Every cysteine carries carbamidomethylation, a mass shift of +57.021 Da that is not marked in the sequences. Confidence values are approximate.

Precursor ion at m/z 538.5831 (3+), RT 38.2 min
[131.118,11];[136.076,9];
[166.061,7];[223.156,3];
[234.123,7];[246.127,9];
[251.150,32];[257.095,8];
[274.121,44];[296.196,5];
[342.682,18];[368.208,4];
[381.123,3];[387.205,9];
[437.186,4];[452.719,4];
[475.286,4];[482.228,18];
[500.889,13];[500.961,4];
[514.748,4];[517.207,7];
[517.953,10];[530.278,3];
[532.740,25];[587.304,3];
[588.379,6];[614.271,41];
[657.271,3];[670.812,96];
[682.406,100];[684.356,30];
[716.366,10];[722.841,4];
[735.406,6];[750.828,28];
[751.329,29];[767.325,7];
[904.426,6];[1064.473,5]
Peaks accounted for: 136.076 imm(Y), 246.127 a2, 274.121 b2, 342.682 y6 2+, 381.123 YCG internal, 387.205 b3, 437.186 CLY internal, 452.719 y8 2+, 500.889 y12 3+, 530.278 y4, 532.740 y9 2+, 587.304 y5, 614.271 y10 2+, 670.812 y11 2+, 684.356 y6, 750.828 y12 2+, 751.329 y12 2+ iso1, 767.325 b6, 1064.473 y9
Possible sequences:
1) LCLYCGYPGHFAR 99%
Mods: only the fixed ones | Chemical formula: C73H104N20O18S2 | Error: -0.3 ppm | Backbone bonds with an ion: 9 of 12 | Measured neutral mass: 1612.727 Da | Stretches of unproven order: H10-R13

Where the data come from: Recorded for this sample: run type: standard. Fragmentation was carried out by HCD. Source: synthetic peptides.